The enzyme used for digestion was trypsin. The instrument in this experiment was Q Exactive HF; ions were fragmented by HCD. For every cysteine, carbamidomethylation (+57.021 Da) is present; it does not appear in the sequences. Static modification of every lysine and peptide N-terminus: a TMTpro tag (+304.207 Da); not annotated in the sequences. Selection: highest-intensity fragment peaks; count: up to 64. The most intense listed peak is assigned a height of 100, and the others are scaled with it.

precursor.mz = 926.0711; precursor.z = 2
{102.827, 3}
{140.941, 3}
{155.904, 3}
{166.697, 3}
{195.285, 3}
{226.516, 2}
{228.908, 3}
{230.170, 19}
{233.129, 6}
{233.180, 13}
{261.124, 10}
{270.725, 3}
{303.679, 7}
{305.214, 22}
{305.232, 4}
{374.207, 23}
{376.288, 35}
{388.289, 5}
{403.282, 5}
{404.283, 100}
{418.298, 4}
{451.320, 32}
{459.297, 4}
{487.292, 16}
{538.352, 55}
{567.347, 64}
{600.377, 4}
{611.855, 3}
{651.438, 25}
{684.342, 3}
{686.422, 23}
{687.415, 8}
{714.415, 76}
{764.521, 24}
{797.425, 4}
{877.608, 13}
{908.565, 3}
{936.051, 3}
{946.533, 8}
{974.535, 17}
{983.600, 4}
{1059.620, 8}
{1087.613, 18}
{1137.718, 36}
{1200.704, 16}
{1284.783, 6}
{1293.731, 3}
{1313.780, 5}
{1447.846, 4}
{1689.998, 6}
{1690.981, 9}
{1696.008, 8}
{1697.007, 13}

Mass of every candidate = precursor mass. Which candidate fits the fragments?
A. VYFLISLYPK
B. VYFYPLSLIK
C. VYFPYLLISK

The answer is VYFPYLLISK, option C. Ion matches (b and y): 7 for A, 11 for B and 15 for C.

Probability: 99%
Fragment ions: {"451.320": "y(1)", "538.352": "y(2)", "651.438": "y(3)", "764.521": "y(4)", "877.608": "y(5)", "1137.718": "y(7)", "1284.783": "y(8)", "1447.846": "y(9)", "404.283": "b(1)", "567.347": "b(2)", "714.415": "b(3)", "974.535": "b(5)", "1087.613": "b(6)", "1200.704": "b(7)", "1313.780": "b(8)", "376.288": "a(1)", "686.422": "a(3)", "946.533": "a(5)", "1059.620": "a(6)", "233.129": "int. PY-CO", "261.124": "int. PY", "374.207": "int. PYL", "487.292": "int. PYLL", "600.377": "int. PYLLI", "305.214": "intact tag"}